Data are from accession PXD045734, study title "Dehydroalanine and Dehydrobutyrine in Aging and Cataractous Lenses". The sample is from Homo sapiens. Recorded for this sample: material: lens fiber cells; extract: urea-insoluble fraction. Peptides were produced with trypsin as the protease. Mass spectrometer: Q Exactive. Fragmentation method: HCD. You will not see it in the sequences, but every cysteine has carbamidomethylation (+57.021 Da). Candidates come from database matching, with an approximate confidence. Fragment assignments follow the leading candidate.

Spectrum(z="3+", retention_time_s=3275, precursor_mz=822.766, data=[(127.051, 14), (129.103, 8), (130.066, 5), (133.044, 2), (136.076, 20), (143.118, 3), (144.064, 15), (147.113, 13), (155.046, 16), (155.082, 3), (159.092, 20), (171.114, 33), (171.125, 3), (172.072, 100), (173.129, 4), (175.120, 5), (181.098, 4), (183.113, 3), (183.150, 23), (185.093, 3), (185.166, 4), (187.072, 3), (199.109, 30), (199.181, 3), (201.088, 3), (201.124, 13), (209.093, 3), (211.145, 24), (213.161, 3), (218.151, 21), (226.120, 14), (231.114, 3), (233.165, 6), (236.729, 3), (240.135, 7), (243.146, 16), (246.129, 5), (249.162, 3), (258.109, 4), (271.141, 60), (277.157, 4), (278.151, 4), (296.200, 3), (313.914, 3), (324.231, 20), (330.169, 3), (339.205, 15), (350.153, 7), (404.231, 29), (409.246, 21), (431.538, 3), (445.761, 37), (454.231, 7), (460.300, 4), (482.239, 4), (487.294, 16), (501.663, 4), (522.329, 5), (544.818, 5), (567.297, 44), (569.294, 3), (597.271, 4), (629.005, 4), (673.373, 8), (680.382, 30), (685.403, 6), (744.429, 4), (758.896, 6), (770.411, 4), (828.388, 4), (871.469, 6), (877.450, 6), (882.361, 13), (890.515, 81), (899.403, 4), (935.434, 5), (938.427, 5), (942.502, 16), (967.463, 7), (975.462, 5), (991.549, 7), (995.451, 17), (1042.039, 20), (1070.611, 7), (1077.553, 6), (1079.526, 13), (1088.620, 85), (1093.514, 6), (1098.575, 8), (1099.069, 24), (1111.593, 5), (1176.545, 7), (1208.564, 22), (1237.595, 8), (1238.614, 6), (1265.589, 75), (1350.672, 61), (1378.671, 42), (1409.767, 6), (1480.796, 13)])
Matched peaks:
172.072  b(2)
1088.620  y(9)
890.515  y(7)
1265.589  b(12)
1350.672  a(13)
271.141  b(3)
567.297  y(4)
1378.671  b(13)
445.761  y(7)^2
171.114  int. GL
680.382  y(5)
199.109  int. PT
404.231  y(3)
211.145  int. LP
183.150  int. LP-CO
1208.564  b(11)
409.246  int. LPTP
218.151  y(2)
136.076  Imm-Y
159.092  Imm-W
324.231  int. PII
1042.039  y(18)^2
155.046  b(2)-NH3
243.146  a(3)
487.294  int. PIIY
1480.796  y(13)
201.124  y(2)-NH3
147.113  y(1)
129.103  y(1)-H2O
1237.595  a(12)
673.373  int. PIIYW
1098.575  y(19)^2
1070.611  y(9)-H2O
454.231  b(5)-NH3
350.153  int. YW
1409.767  y(12)
877.450  y(15)^2
544.818  y(9)^2
522.329  int. PTPII
185.166  int. VL-CO
181.098  int. PT-H2O
277.157  int. IY
330.169  int. SLE
213.161  int. VL
249.162  int. IY-CO
143.118  int. GL-CO
133.044  Imm-C(cam)
Candidate: GNVLSLECIAEGLPTPIIYWAK and a sodium ion in place of a proton (+21.982 Da), position not fixed by the fragments (confidence 90%)
From protein: Neuronal cell adhesion molecule (NRCAM, Q92823) | Taxon: Homo sapiens